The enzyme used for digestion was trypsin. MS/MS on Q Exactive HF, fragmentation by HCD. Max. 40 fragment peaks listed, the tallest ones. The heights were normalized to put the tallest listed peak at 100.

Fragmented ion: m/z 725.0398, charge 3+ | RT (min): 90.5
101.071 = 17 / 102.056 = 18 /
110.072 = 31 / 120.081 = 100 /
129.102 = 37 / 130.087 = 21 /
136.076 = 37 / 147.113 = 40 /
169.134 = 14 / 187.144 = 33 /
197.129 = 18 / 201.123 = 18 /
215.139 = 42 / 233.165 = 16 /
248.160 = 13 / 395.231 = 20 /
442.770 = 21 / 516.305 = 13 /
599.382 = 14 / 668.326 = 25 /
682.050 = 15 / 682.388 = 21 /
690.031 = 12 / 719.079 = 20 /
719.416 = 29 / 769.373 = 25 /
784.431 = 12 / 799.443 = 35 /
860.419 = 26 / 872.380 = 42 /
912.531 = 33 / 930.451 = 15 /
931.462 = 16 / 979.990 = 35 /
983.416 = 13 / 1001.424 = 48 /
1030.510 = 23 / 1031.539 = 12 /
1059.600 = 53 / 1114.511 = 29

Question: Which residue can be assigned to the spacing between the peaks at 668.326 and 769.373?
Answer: Subtraction gives 101.047, which matches the residue mass of threonine (T) (101.048).

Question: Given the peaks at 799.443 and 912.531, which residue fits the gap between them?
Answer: The spacing comes out at 113.088. That corresponds to leucine or isoleucine (L/I), residue mass 113.084.

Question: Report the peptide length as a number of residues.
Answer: Peptide length = 19 residues.

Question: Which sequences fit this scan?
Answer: ITVNTRNIFIECTGTDFTK
Chance of being right: 99%

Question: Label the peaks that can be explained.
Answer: y1 at 147.113, y2 at 248.160, y3 at 395.231, y6 at 668.326, y7 at 769.373, y8 at 872.380, y9 at 1001.424, y10 at 1114.511, y16++ at 930.451, y17++ at 979.990, y18++ at 1030.510, b2 at 215.139, b7 at 799.443, b8 at 912.531, b9 at 1059.600, y1-H2O at 129.102, y1-NH3 at 130.087, y9-H2O at 983.416, b2-H2O at 197.129, a2 at 187.144, int. TV at 201.123, Imm-E at 102.056, Imm-F at 120.081

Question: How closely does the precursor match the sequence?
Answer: Referenced to the computed m/z of 725.0368, the error is +4.2 ppm.

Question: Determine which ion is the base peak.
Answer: It is Imm-F at m/z 120.081: the immonium ion of phenylalanine.